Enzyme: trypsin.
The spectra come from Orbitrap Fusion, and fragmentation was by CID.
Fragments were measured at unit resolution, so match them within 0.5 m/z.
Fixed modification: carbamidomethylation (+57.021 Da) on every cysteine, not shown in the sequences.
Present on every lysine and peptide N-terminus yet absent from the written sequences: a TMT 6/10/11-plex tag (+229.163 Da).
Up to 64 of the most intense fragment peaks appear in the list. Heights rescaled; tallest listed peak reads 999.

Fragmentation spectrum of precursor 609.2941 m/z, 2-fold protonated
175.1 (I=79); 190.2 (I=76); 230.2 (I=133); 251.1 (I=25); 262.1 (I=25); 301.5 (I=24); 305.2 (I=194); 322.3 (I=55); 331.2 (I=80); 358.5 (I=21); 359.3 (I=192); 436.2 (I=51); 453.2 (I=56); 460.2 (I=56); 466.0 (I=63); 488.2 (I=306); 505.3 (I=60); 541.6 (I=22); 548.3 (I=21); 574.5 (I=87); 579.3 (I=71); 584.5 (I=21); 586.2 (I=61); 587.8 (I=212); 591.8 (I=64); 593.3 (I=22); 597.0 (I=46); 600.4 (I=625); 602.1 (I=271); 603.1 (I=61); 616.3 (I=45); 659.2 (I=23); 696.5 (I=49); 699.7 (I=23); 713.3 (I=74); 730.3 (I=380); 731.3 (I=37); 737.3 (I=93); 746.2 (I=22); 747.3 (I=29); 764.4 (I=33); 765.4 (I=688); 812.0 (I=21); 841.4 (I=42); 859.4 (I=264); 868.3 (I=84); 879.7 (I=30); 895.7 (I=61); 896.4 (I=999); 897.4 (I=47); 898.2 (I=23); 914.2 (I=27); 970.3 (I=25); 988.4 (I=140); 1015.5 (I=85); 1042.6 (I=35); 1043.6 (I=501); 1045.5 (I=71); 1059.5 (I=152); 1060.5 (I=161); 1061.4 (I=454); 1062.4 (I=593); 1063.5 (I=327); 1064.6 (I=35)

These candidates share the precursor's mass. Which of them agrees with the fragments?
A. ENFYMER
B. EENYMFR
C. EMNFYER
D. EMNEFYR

EENYMFR, listed as B.

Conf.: secure, 99%
What each peak is: 175.1 [y1] | 322.3 [y2] | 453.2 [y3] | 616.3 [y4] | 730.3 [y5] | 859.4 [y6] | 359.3 [b1] | 488.2 [b2] | 602.1 [b3] | 765.4 [b4] | 896.4 [b5] | 1043.6 [b6] | 305.2 [y2-NH3] | 436.2 [y3-NH3] | 713.3 [y5-NH3] | 841.4 [y6-H2O] | 747.3 [b4-H2O] | 331.2 [a1] | 460.2 [a2] | 737.3 [a4] | 868.3 [a5] | 1015.5 [a6] | 600.4 [precursor-H2O²⁺] | 603.1 [b3 iso1] | 731.3 [y5 iso1] | 897.4 [b5 iso1]